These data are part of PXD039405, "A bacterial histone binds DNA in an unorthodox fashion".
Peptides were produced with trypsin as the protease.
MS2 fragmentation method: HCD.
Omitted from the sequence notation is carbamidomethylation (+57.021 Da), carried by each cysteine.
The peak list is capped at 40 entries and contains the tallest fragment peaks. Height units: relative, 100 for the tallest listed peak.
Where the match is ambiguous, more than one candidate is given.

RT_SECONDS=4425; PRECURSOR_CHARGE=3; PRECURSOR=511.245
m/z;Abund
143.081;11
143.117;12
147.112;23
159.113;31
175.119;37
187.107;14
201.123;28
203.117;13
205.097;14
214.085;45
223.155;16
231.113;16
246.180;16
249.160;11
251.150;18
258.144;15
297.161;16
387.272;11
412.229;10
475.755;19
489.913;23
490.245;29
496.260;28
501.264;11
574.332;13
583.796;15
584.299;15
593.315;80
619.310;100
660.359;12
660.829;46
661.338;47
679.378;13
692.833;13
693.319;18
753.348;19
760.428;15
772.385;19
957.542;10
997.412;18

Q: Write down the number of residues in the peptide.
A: A total of 12 residues.

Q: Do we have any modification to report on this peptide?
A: Yes, list oxidation on M2.

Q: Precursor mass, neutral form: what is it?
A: 1530.713 Da, found by subtracting 1.00728 from the m/z and multiplying the difference by 3.

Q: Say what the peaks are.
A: 175.119 (y1 +R) | 387.272 (y3 +VL) | 679.378 (y5 +YE) | 475.755 (y7++ +RD) | 583.796 (y9++ +TD) | 619.310 (y10++ +A) | 692.833 (y11++ +M(+15.99)) | 660.829 (y11-CH4SO++) | 231.113 (b2-CH4SO) | 489.913 (parent-CH4SO+++) | 490.245 (parent-CH4SO+++ iso1) | 584.299 (y9++ iso1)

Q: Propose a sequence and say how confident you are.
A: {"FM(+15.99)ATDRDYEVLR": "99%"}
Likely interfering peptide: FGISMDECPPSHR [z=3] - 205.097 (b2) | 496.260 (y4) | 593.315 (y5) | 753.348 (y6) | 997.412 (y8)